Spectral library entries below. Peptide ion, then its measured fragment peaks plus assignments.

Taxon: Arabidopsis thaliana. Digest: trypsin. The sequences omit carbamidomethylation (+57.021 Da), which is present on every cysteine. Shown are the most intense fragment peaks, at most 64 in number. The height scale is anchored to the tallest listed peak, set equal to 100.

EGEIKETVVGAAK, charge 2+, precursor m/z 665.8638
147.1121 13 y1
192.3525 9
194.5161 9
218.1488 19 y2
270.1127 9
298.1017 16 b3-H2O
312.1232 13
316.1132 43 b3
346.2066 26 y4
359.0265 27
445.2755 33 y5
645.3918 20 y7
656.8591 100 prec-H2O^2+
774.4312 42 y8
902.5316 56 y9
Probability: 99%